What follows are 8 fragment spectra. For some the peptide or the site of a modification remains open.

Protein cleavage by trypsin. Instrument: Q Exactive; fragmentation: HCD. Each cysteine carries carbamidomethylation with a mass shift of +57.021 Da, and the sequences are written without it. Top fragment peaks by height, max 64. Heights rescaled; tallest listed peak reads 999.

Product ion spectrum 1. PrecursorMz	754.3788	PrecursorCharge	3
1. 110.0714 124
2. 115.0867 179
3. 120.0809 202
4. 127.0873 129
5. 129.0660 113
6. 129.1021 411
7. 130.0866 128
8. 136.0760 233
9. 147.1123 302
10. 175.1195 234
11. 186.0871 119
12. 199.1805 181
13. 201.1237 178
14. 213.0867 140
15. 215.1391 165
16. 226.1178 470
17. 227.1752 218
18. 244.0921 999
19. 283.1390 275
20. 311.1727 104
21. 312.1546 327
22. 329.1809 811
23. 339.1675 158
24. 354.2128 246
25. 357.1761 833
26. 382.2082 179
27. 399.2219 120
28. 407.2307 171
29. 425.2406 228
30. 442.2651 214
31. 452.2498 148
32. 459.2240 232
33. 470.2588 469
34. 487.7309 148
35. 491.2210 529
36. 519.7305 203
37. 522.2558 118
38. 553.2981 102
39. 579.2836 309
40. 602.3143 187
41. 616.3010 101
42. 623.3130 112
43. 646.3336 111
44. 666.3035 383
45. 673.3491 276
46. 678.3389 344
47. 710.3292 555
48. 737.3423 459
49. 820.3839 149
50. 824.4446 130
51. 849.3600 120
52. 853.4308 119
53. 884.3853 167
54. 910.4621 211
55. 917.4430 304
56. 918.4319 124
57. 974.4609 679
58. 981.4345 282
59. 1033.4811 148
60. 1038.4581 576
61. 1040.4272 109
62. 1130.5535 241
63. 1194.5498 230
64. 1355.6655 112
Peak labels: b2 129.0660, y1-H2O 129.1021, y1-NH3 130.0866, y1 147.1123, internal-QG 186.0871, internal-II-CO 199.1805, internal-LT 215.1391, internal-PQ 226.1178, internal-II 227.1752, b3 244.0921, internal-PQG 283.1390, internal-GVGP 311.1727, a4 329.1809, b4-H2O 339.1675, b4 357.1761, internal-PQGV 382.2082, internal-GDII 399.2219, y3 407.2307, a5 442.2651, b5-H2O 452.2498, y9-CH4SO(2+) 459.2240, b5 470.2588, y10-CH4SO(2+) 487.7309, y9(2+) 491.2210, y10(2+) 519.7305, y4 522.2558, y5 579.2836, y6-CH4SO 602.3143, y6 666.3035, y20(3+) 673.3491, y14(2+) 710.3292, y7 737.3423, y8-CH4SO 820.3839, b9-H2O 824.4446, y8 884.3853, y9-CH4SO 917.4430, y10-CH4SO 974.4609, y9 981.4345, y10 1038.4581, y12-CH4SO 1130.5535, y12 1194.5498, y14-CH4SO 1355.6655
Peptide call: AGDIILTGTPQGVGPM(+15.99)ASGDM(+15.99)LK
Assignment confidence: likely
Neutral mass: 2260.115 Da

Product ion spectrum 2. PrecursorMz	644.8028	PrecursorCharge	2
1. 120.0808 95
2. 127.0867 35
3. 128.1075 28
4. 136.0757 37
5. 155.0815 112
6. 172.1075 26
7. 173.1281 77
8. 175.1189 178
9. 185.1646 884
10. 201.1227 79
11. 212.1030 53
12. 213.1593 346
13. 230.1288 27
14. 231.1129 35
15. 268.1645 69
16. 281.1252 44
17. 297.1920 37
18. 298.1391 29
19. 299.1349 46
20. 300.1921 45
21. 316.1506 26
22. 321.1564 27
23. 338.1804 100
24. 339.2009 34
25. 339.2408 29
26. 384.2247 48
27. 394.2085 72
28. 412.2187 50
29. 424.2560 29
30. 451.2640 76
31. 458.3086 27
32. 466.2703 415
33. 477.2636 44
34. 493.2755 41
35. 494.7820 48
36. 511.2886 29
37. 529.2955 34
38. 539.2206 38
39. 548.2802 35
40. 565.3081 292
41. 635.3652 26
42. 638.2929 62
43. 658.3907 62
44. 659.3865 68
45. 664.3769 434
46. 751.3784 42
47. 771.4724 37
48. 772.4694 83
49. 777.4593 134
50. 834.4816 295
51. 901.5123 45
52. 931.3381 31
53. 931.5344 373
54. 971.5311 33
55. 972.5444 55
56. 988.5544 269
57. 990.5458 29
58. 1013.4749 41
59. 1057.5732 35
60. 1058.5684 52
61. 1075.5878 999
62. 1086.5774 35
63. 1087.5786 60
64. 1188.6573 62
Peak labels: imm. F 120.0808, y1 175.1189, y4 539.2206, y5 638.2929, y6 751.3784, y8 1013.4749
Peptide call: QFDFLVNSM(+31.99)R
Assignment confidence: toss-up
Neutral mass: 1287.591 Da

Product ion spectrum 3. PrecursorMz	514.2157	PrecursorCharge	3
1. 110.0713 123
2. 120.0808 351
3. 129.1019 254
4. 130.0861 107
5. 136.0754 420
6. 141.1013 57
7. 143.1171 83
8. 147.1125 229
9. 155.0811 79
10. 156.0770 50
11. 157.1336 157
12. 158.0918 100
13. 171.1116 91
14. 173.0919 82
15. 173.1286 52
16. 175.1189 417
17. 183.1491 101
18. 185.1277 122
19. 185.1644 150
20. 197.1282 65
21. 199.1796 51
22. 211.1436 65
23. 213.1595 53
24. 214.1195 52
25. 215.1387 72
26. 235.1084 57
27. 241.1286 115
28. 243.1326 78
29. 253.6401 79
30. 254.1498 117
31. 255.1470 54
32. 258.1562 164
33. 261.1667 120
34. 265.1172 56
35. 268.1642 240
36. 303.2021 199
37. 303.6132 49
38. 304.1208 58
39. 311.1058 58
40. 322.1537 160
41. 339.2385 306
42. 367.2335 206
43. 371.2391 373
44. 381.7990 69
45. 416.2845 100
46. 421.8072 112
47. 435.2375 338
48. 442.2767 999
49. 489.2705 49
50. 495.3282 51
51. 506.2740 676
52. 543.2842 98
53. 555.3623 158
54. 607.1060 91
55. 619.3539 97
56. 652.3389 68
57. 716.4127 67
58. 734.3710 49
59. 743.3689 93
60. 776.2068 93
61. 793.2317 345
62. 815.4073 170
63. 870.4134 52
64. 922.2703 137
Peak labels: y1-NH3 158.0918, y1 175.1189, b2 214.1195, y4(2+) 253.6401, y2-CH4SO 258.1562, y2 322.1537, y3-CH4SO 371.2391, y3 435.2375, y4-CH4SO 442.2767, y4 506.2740, y5-CH4SO 555.3623, y5 619.3539, b7-NH3 776.2068, b7 793.2317, b8 922.2703
Peptide call: VNAPQDDEIALM(+15.99)R plus an iron(III) ion in place of three protons (+52.911 Da), site not determined
Assignment confidence: very likely
Neutral mass: 1539.625 Da

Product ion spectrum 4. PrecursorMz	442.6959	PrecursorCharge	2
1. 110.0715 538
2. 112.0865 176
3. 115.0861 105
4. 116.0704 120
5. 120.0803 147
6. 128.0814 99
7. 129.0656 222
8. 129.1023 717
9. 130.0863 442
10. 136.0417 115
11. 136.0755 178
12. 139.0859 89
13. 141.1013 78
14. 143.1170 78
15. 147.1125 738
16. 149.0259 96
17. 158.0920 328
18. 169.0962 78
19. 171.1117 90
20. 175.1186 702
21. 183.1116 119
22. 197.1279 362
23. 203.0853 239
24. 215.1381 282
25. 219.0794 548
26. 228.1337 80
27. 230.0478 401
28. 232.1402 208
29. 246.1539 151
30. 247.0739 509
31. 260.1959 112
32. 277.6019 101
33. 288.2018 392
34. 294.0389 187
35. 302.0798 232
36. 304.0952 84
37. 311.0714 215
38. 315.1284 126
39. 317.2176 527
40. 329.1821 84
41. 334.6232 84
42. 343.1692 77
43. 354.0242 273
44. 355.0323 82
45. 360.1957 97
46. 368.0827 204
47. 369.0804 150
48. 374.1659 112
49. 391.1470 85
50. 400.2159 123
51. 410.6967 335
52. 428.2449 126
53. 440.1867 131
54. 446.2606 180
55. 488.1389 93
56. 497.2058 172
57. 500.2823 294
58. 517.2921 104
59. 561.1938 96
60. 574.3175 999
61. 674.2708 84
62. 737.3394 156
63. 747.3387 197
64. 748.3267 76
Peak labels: y1-H2O 129.1023, y1-NH3 130.0863, y1 147.1125, b2-CH4SO 247.0739, y2 260.1959, b3-CH4SO 304.0952, b2 311.0714, internal-GAEG 315.1284, y3 317.2176, precursor-CH4SO(2+) 410.6967, y4-H2O 428.2449, y4 446.2606, y5 517.2921, b6-CH4SO 561.1938, y6 574.3175, y7 737.3394
Peptide call: M(+15.99)M(+31.99)GAEGLK
Assignment confidence: very likely
Intensity explained: 38%; Neutral mass: 883.377 Da

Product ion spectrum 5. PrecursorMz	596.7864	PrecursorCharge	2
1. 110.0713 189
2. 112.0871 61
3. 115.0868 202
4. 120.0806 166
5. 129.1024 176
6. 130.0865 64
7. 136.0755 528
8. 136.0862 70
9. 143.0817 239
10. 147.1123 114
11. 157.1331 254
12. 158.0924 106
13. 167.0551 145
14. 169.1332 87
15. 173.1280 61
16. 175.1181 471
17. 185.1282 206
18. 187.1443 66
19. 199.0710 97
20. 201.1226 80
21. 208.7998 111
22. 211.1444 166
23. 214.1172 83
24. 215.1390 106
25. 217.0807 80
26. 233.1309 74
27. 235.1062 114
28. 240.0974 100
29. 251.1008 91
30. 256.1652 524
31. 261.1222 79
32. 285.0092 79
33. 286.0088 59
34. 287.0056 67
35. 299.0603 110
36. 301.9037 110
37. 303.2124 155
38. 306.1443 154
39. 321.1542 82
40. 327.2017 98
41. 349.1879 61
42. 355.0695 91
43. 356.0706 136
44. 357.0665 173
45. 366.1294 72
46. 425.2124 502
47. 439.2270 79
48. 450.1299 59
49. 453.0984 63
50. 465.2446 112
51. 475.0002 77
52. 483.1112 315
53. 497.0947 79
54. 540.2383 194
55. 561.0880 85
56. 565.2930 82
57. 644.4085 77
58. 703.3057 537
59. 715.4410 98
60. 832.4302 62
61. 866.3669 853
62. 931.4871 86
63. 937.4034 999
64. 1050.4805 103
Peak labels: imm. R-NH3 112.0871, a2 115.0868, imm. Y 136.0755, b2 143.0817, internal-AI-CO 157.1331, y1-NH3 158.0924, y1 175.1181, internal-AI 185.1282, internal-AY 235.1062, internal-SY 251.1008, b3 256.1652, y2-NH3 321.1542, b4 327.2017, internal-YDS 366.1294, y3 425.2124, y4 540.2383, y5 703.3057, y6 866.3669, y7 937.4034, y8 1050.4805
Peptide call: AAIAYYDSYR
Assignment confidence: near certain
Intensity explained: 58%; Neutral mass: 1191.558 Da; Cleavage: one end was not made by the enzyme

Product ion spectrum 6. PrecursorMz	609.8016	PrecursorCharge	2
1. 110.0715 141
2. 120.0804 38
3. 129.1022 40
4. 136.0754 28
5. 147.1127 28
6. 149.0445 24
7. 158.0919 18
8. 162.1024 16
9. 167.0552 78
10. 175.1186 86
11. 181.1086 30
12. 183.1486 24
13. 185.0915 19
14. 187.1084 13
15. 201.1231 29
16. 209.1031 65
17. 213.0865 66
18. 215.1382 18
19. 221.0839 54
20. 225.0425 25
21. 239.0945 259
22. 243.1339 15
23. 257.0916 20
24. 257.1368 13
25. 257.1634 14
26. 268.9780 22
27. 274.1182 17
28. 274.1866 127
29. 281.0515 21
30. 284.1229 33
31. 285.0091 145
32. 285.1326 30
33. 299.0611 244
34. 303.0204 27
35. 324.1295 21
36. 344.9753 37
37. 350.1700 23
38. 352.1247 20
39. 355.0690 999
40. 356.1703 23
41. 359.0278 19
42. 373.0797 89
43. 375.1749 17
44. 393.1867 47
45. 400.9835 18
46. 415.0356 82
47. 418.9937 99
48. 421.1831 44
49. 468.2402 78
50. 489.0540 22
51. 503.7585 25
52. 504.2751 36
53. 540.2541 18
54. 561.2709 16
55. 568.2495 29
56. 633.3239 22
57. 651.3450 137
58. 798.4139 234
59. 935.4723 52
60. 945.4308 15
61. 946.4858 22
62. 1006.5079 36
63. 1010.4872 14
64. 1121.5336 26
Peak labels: imm. H 110.0715, imm. F 120.0804, y1-NH3 158.0919, y1 175.1186, a2 185.0915, b2 213.0865, y2-NH3 257.1634, y2 274.1866, b3 284.1229, internal-DAH 324.1295, internal-AHF 356.1703, a4 393.1867, b4 421.1831, y7(2+) 468.2402, y8(2+) 503.7585, y4 504.2751, a5 540.2541, y9(2+) 561.2709, b5 568.2495, y5 651.3450, y6 798.4139, y7 935.4723, y8 1006.5079, y9 1121.5336
Peptide call: PDAHFFTEVR
Assignment confidence: near certain
Intensity explained: 33%; Neutral mass: 1217.589 Da; Cleavage: one end was not made by the enzyme

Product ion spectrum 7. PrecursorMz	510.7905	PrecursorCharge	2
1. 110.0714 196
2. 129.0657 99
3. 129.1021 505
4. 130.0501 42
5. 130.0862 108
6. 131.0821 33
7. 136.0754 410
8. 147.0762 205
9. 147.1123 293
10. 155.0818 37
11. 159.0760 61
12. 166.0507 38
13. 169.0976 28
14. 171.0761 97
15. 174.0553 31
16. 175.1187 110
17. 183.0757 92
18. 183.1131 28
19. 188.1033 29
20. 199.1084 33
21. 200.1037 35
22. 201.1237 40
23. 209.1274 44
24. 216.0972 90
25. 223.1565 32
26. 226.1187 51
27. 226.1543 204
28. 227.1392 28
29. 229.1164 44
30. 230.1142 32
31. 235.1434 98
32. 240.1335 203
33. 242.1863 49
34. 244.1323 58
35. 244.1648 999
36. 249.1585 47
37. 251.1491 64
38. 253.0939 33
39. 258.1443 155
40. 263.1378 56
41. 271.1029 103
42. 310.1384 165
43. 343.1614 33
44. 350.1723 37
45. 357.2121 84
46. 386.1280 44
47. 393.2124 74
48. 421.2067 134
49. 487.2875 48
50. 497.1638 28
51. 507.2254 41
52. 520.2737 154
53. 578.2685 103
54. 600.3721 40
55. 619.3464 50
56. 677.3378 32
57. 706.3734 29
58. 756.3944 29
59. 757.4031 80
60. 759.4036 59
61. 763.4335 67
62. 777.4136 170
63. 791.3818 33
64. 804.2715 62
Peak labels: y1-H2O 129.1021, y1-NH3 130.0862, a2 131.0821, imm. Y 136.0754, y1 147.1123, b2 159.0760, y2-H2O 226.1543, y2-NH3 227.1392, y4-H2O(2+) 235.1434, b3-H2O 240.1335, internal-IK 242.1863, y2 244.1648, b3 258.1443, internal-VY 263.1378, internal-SVY 350.1723, internal-IKD 357.2121, a4 393.2124, b4 421.2067, y4 487.2875, internal-YIKD 520.2737, y5 600.3721, b7-H2O 759.4036, y6 763.4335, b7 777.4136
Peptide call: ASVYIKDPK
Assignment confidence: near certain
Intensity explained: 62%; Neutral mass: 1019.566 Da; Cleavage: one end was not made by the enzyme

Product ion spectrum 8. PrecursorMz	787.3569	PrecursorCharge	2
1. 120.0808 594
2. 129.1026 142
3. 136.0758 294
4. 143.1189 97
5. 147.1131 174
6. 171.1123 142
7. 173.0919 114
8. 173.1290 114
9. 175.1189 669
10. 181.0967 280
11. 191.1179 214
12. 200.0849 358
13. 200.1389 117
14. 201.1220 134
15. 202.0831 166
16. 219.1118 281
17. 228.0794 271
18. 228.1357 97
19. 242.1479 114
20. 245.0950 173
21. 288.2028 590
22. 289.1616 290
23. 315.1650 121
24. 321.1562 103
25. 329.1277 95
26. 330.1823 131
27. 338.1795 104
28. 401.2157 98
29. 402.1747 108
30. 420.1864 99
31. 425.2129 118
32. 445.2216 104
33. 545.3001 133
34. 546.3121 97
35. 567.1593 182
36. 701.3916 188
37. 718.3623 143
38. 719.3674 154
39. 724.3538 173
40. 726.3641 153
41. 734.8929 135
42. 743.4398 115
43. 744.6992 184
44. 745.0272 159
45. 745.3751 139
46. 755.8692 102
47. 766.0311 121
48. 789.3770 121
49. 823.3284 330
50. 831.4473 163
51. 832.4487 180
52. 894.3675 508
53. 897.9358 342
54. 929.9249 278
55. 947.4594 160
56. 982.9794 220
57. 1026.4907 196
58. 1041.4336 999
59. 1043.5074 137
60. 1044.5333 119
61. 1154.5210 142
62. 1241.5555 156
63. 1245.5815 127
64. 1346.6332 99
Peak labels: imm. F 120.0808, y1 175.1189, a2 191.1179, b2 219.1118, y2 289.1616, internal-NSL 315.1650, b4-H2O 402.1747, b4 420.1864, y6 823.3284, y7 894.3675, y8 1041.4336, y9 1154.5210, y10 1241.5555
Peptide call: FANSLFASNW(+31.99)DNR
Assignment confidence: very likely
Intensity explained: 35%; Neutral mass: 1572.699 Da